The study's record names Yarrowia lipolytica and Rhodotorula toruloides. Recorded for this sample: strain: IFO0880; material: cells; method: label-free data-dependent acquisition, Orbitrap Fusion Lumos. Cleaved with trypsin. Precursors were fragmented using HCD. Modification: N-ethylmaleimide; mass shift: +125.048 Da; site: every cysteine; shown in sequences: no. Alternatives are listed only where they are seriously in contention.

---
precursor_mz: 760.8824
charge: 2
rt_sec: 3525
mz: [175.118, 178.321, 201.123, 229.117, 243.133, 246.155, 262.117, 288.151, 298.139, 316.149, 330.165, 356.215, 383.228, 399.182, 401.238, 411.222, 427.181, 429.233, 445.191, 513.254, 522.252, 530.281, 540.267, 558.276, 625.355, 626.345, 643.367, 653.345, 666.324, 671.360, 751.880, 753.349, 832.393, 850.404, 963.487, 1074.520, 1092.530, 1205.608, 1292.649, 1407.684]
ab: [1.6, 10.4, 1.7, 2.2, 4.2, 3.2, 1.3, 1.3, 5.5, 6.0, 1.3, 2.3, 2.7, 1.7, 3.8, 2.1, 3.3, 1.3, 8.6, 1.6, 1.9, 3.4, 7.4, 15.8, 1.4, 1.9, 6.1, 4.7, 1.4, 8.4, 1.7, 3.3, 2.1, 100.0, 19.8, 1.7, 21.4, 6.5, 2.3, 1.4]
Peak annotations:
175.118 y1
201.123 a2
229.117 b2
243.133 internal-IE
246.155 y2
288.151 a3
298.139 b3-H2O
316.149 b3
330.165 internal-SIE
356.215 internal-IEI
401.238 a4
411.222 b4-H2O
429.233 b4
445.191 internal-DSIE
530.281 a5
540.267 b5-H2O
558.276 b5
643.367 a6
653.345 b6-H2O
666.324 y6
671.360 b6
751.880 prec-H2O^2+
753.349 y7
832.393 y8-H2O
850.404 y8
963.487 y9
1074.520 y10-H2O
1092.530 y10
1205.608 y11
1292.649 y12
1407.684 y13
Peptide: LDSIEIPSGYAEAR (99%)
Molecular formula: C66H105N17O24; Precursor mass error: -1.0 ppm; Matched intensity: 91%; Bonds covered: 10 of 13; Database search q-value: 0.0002; Observed mass: 1519.750 Da; Stretches of unproven order: G9-E12